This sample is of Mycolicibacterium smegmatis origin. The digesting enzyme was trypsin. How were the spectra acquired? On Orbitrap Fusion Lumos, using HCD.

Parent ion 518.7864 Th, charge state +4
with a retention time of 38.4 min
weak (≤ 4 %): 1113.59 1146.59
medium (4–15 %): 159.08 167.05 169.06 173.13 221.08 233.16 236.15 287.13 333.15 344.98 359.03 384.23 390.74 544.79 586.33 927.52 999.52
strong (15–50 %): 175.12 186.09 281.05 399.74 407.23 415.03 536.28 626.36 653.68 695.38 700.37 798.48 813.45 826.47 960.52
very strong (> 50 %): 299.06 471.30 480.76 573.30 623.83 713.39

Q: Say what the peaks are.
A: 175.12: y1 +R | 471.30: y4 +PAK | 236.15: y4++ | 586.33: y5 +D | 700.37: y6 +N | 813.45: y7 +L | 407.23: y7++ | 960.52: y8 +F | 480.76: y8++ | 544.79: y9++ +Q | 573.30: y10++ +G | 623.83: y11++ +T | 653.68: y17+++ | 384.23: b3 +INR | 626.36: b5 +IE | 713.39: b6 +S | 826.47: b7 +I | 927.52: b8 +T | 536.28: y9-NH3++ | 695.38: b6-H2O | 798.48: a7 | 159.08: TG internal | 186.09: GQ internal | 287.13: TGQ internal | 333.15: GQF internal

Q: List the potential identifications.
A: INRIESITGQFLNDPAKR
ID confidence: near certain, 99%

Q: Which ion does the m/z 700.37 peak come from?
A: m/z 700.37: y6, the last 6 residues (NDPAKR), charge 1+.

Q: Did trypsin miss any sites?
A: Missed cleavage count: 2; located after R3 and K17.

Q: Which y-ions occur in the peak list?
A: y1, y4, y5, y6, y7, y8, y9, y10, y11 and y17.